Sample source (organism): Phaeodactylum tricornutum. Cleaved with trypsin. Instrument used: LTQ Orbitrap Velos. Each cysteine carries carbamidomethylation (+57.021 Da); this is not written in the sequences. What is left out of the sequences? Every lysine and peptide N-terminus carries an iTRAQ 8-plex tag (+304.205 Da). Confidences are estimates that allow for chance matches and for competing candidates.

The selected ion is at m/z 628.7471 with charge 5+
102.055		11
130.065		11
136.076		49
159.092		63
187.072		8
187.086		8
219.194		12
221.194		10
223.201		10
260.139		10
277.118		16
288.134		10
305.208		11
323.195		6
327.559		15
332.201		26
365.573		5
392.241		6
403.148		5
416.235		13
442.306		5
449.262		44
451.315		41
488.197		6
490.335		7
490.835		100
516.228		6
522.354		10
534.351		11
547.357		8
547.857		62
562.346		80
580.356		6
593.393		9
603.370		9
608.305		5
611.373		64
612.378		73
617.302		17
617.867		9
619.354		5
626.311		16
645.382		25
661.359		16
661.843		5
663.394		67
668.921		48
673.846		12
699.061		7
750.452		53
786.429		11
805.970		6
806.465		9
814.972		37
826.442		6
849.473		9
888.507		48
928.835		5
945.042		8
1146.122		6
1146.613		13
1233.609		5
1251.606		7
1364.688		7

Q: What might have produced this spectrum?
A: SGITWGEDTLFEYLENPKK, probability 99%

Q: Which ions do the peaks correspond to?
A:
mz,ion
102.055,imm. E
136.076,imm. Y
159.092,imm. W
187.072,int GE
260.139,int TW-CO
277.118,int FE
288.134,int TW
305.208,intact tag
327.559,y3 3+
365.573,y4 3+
392.241,b1
442.306,y2 2+
449.262,b2
451.315,y1
490.835,y3 2+
534.351,a3
547.857,y4 2+
562.346,b3
603.370,y5-H2O 2+
612.378,y5 2+
645.382,b4-H2O
663.394,b4
668.921,y6 2+
750.452,y7 2+
805.970,y8-H2O 2+
806.465,y8-NH3 2+
814.972,y8 2+
826.442,y15 3+
849.473,b5
888.507,y9 2+
945.042,y10 2+
1146.122,y14 2+
1233.609,b9-H2O
1251.606,b9
1364.688,b10

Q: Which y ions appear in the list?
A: y1, y2, y3, y4, y5, y6, y7, y8, y9, y10, y14 and y15.

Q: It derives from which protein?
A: Cytochrome c domain-containing protein (PTTT1_LOCUS8145, A0A8J9SZX4), residues 55 to 73.

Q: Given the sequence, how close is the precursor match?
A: m/z (calc) = 628.7474; error = -0.5 ppm.

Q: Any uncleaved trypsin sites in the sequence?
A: 1, namely after K18.